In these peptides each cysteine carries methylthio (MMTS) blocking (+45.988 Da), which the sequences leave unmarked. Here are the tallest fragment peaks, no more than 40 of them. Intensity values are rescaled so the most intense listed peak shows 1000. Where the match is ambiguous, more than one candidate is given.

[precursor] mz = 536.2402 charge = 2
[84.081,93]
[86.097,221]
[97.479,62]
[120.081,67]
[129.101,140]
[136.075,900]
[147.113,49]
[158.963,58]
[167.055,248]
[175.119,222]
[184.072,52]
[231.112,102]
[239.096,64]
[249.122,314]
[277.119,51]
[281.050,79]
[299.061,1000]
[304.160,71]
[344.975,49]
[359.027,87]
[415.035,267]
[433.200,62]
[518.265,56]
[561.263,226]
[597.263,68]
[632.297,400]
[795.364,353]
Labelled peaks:
y1	175.119
y2	304.160
y3	433.200
y4	561.263
y5	632.297
y6	795.364
b2	277.119
a2	249.122
immonium F	120.081
immonium Y	136.075
First choice: EFYAQEER, confident
Modifications: none | Chemical formula: C47H66N12O17 | Mass error: -1.0 ppm | Matched intensity: 50% | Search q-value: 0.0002 | Species: Saccharomyces cerevisiae | Residues the ladder does not order: E1-F2

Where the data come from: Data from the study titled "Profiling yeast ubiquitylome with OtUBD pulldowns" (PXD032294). The sample derives from Saccharomyces cerevisiae. The sample was digested using trypsin. Mass spectrometer: Q Exactive.